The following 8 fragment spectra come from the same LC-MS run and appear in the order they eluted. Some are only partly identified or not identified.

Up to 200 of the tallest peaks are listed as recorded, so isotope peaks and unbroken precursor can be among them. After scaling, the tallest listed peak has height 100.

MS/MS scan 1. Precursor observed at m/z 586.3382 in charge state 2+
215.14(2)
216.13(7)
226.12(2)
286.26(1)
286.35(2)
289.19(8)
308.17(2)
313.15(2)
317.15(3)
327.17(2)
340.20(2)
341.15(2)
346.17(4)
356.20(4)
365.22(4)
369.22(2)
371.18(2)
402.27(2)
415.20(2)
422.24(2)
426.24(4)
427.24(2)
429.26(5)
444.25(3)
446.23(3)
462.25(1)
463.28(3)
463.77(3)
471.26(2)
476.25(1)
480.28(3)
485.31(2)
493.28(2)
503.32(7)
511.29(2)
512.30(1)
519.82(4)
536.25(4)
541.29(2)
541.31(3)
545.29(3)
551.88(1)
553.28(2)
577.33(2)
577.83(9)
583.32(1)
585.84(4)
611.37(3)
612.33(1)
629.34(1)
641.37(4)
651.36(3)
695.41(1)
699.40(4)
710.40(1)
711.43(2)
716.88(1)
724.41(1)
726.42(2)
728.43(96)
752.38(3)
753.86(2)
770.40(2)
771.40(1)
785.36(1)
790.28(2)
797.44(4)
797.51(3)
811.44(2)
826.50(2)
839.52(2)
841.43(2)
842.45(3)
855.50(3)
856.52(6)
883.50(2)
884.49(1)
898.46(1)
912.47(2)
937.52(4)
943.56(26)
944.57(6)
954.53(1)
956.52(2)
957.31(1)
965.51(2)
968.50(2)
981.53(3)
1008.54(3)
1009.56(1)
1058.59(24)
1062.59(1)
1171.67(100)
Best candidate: LDSKPQTLAAK
Confidence: secure, 99%
Calculated monoisotopic mass: 1170.6608 Da; Cleavages seen: 9 of 10; Cleavage: one end was not made by the enzyme
Marked peaks:
289.19 y3
402.27 y4
503.32 y5
728.43 y7
856.52 y8
943.56 y9
1058.59 y10
444.25 b4
541.29 b5
770.40 b7
883.50 b8
954.53 b9
485.31 y5-H2O
356.20 y7-NH3²⁺
463.28 y9-H2O²⁺
463.77 y9-NH3²⁺
426.24 b4-H2O
752.38 b7-H2O
1008.54 b10-NH3
577.33 prec-H2O²⁺
577.83 prec-NH3²⁺
1171.67 prec
215.14 int(TL)
216.13 int(SK)
226.12 int(PQ)
327.17 int(PQT)
427.24 b4-H2O 13C
771.40 b7 13C
944.57 y9 13C

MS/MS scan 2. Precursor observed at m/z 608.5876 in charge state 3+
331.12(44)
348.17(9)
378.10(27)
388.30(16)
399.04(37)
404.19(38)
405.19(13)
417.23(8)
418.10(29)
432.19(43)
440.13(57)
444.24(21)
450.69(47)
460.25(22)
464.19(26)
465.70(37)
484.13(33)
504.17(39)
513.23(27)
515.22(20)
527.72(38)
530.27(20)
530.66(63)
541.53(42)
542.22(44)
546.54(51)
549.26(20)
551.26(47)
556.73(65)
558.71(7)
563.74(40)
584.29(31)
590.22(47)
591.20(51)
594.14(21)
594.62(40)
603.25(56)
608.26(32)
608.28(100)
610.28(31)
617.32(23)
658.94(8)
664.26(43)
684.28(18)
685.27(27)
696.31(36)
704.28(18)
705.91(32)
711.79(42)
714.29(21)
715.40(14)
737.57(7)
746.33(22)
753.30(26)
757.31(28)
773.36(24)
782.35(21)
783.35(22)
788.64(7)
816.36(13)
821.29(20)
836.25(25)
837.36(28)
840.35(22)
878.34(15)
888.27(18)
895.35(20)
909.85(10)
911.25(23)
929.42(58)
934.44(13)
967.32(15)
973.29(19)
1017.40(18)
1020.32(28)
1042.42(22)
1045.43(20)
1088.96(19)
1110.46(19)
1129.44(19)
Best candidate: SSDM(+15.99)KEGGSFSSGFGN(+0.98)GR
Confidence: uncertain, 45%
Marked peaks:
404.19 y4
551.26 y5
782.35 y8
929.42 y9
895.35 b9
1042.42 b10
1129.44 b11
405.19 y4 13C

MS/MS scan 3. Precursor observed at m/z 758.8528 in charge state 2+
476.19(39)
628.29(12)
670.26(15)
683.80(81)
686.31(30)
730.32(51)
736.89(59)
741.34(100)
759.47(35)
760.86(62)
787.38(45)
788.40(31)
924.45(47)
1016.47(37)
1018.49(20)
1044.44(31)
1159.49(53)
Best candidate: YVDQSHSNIDPNK
Confidence: uncertain, 60%
Marked peaks:
787.38 y7
924.45 y8
730.32 b6
1159.49 b10

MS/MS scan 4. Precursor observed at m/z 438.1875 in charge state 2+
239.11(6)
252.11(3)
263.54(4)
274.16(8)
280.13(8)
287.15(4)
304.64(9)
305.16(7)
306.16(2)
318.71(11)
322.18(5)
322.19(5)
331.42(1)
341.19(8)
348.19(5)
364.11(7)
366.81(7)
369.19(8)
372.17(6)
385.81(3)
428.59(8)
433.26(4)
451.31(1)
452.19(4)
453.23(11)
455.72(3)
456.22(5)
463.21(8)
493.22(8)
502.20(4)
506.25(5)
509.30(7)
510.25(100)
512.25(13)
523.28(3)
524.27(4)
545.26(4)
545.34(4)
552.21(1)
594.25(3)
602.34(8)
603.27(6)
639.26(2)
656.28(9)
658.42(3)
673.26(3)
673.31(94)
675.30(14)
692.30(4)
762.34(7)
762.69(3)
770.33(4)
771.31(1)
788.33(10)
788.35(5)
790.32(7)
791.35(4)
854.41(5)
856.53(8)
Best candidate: SDYGMFR
Confidence: secure, 98%
Calculated monoisotopic mass: 874.3643 Da; Cleavages seen: 4 of 6; Cleavage: one end was not made by the enzyme
Marked peaks:
453.23 y3
510.25 y4
673.31 y5
788.35 y6
305.16 y2-NH3
493.22 y4-NH3
656.28 y5-NH3
770.33 y6-H2O
771.31 y6-NH3
306.16 y2-NH3 13C

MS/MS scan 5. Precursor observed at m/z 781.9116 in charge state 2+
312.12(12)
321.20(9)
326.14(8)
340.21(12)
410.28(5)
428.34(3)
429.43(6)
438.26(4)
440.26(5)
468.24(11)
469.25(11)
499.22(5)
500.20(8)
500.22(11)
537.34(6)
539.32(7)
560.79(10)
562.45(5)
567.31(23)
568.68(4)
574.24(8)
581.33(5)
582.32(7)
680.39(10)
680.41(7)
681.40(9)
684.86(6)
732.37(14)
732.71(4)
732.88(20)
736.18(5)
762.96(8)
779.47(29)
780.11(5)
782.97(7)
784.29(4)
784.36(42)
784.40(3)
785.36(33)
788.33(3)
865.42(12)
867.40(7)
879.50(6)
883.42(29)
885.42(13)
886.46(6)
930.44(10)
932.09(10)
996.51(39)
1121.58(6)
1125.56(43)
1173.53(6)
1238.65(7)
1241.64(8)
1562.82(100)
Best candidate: VPQLEIVPNS(-18.01)AEER
Confidence: outside chance, 15%
Competing matches: VPQLEIVPNSAE(-18.01)ER - outside chance, 10%; VPQLEIVPNSAEE(-18.01)R - outside chance, 10%
The fragments leave the site open.
Marked peaks, taking the likeliest candidate:
784.36 y7
883.42 y8
996.51 y9
1125.56 y10
1238.65 y11
732.37 y13²⁺
438.26 b4
567.31 b5
680.39 b6
779.47 b7
865.42 y8-H2O
1241.64 b12-H2O
410.28 a4
539.32 a5
1562.82 prec
468.24 int(PQLE)
681.40 b6 13C
785.36 y7 13C

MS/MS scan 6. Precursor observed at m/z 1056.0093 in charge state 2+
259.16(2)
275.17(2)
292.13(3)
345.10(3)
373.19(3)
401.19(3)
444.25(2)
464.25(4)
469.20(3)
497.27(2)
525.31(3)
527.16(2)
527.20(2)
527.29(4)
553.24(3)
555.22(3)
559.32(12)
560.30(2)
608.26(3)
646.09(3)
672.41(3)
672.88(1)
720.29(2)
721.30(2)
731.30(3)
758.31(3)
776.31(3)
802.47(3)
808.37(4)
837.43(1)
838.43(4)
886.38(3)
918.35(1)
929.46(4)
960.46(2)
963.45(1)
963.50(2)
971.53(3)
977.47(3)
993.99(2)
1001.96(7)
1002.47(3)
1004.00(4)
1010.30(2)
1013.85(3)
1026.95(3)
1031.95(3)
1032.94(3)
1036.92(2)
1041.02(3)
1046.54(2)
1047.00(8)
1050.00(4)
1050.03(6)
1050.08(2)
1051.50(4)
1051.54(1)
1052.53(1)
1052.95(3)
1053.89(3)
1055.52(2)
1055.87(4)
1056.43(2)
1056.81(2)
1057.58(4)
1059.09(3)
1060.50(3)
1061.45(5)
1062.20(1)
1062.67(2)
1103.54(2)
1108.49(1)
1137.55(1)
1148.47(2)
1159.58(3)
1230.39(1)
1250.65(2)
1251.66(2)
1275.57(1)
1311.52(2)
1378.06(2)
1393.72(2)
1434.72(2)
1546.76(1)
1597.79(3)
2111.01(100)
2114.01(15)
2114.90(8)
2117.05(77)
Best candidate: LGDNNGFGGEVSYQ(+0.98)LGLNQK
Confidence: uncertain, 50%
Marked peaks:
275.17 y2
559.32 y5
672.41 y6
1051.54 y9
1393.72 y13
1597.79 y15
553.24 b6-H2O
758.31 b8-NH3
1047.00 prec-H2O²⁺
2111.01 prec

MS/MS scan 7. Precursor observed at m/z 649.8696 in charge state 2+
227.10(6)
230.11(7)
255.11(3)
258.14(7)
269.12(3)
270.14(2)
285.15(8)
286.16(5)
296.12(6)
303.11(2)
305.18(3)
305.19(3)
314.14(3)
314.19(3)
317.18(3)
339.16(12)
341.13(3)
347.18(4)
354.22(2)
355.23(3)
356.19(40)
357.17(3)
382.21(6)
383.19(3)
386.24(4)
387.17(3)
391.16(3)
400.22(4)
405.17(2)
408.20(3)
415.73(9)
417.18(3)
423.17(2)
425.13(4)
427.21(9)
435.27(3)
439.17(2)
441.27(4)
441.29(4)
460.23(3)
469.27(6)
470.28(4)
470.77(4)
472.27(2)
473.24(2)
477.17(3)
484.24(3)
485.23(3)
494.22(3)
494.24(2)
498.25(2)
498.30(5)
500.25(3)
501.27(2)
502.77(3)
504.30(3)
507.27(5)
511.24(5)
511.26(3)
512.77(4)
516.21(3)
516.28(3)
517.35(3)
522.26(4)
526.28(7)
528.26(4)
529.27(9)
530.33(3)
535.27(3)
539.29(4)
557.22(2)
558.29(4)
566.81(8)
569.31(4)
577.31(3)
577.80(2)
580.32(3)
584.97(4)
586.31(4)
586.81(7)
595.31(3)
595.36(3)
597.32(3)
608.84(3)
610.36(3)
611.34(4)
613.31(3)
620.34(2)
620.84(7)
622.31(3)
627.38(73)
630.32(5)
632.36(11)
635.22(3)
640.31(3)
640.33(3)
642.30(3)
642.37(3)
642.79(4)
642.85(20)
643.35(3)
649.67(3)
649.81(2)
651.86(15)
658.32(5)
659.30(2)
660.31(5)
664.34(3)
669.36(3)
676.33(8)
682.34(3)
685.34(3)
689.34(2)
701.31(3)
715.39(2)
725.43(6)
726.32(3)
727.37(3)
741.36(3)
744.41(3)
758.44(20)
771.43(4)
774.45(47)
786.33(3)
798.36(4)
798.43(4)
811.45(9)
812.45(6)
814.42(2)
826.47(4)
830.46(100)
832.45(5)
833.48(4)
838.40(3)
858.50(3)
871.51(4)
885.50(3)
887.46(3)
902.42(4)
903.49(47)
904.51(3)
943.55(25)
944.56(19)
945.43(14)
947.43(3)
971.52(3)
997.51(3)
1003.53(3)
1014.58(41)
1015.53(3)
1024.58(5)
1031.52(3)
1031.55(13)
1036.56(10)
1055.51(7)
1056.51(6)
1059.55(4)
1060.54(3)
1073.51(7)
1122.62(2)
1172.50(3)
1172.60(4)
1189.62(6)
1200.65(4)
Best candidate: NGIAIPTDLVTGK
Confidence: uncertain, 45%
Marked peaks:
305.18 y3
632.36 y6
830.46 y8
415.73 y8²⁺
943.55 y9
472.27 y9²⁺
1014.58 y10
285.15 b3
356.19 b4
469.27 b5
386.24 y4-H2O
715.39 y7-H2O
339.16 b4-NH3
427.21 int(IPTD)
526.28 int(PTDLV)
944.56 y9 13C

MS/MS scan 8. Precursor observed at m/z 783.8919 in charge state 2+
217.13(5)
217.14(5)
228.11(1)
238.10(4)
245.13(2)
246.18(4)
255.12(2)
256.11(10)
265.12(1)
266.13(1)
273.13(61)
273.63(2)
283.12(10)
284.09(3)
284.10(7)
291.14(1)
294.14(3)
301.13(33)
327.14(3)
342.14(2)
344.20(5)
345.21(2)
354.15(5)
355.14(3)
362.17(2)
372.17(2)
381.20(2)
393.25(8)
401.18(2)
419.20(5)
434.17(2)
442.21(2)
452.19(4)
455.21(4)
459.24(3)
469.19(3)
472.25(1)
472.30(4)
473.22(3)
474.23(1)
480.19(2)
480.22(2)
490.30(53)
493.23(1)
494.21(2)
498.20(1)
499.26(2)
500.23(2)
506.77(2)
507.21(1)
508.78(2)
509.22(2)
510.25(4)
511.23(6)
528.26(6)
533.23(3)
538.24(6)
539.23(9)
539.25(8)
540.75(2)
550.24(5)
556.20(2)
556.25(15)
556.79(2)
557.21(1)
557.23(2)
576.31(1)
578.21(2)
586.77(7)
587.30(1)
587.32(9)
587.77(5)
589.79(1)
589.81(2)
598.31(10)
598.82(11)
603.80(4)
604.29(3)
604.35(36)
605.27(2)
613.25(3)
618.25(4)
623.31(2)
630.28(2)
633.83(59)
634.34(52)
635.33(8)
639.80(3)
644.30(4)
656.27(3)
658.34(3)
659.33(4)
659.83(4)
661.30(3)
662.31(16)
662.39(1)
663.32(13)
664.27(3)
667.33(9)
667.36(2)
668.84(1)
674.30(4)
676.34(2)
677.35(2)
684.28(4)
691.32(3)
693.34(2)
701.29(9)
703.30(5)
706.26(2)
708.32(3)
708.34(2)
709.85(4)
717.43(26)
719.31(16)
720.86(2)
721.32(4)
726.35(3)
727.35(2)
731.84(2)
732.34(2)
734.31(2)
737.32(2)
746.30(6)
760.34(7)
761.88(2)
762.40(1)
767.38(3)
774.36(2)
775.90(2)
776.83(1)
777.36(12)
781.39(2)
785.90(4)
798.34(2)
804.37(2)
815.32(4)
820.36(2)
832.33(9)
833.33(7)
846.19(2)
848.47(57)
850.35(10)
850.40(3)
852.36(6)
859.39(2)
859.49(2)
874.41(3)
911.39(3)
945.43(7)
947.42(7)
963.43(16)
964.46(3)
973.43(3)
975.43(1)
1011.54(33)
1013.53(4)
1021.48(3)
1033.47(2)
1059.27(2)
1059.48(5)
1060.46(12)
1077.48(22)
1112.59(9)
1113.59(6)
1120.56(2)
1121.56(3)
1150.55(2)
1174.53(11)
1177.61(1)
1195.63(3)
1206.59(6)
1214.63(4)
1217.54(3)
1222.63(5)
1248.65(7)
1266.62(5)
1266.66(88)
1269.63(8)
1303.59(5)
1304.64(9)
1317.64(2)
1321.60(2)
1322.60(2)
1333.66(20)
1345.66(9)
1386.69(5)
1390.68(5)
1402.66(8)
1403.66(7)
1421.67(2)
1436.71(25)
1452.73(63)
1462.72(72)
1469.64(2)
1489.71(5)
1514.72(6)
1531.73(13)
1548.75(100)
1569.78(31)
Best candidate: NWAT(-18.01)TYMINPFVK
Confidence: uncertain, 55%
Competing matches: NWATT(-18.01)YMINPFVK - outside chance, 30%
The fragments leave the site open.
From protein: Porin (SAMN05444388_101124, A0A1M5FVJ1); Location: 344-356
Marked peaks, taking the likeliest candidate:
246.18 y2
393.25 y3
490.30 y4
604.35 y5
717.43 y6
848.47 y7
1011.54 y8
1112.59 y9
556.79 y9²⁺
1195.63 y10
598.31 y10²⁺
1266.66 y11
633.83 y11²⁺
1452.73 y12
301.13 b2
372.17 b3
455.21 b4
556.25 b5
719.31 b6
850.35 b7
963.43 b8
1077.48 b9
1174.53 b10
1321.60 b11
587.32 y5-NH3
1177.61 y10-H2O
589.81 y10-NH3²⁺
1248.65 y11-H2O
283.12 b2-H2O
284.10 b2-NH3
354.15 b3-H2O
355.14 b3-NH3
538.24 b5-H2O
539.23 b5-NH3
945.43 b8-H2O
1059.48 b9-H2O
1060.46 b9-NH3
1303.59 b11-H2O
1402.66 b12-H2O
273.13 a2
528.26 a5
691.32 a6
245.13 int(PF)
265.12 int(TY)
344.20 int(PFV)
419.20 int(AT(-18.01)TY)
442.21 int(WAT(-18.01)T)
598.82 y10²⁺ 13C
634.34 y11²⁺ 13C
1113.59 y9 13C
1322.60 b11 13C
1403.66 b12-H2O 13C

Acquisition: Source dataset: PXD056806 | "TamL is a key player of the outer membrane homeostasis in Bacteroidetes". The origin of the sample is Flavobacterium johnsoniae. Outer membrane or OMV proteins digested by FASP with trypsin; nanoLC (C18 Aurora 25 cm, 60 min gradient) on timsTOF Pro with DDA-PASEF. Digestion: trypsin. Mass spectrometer used: timsTOF Pro.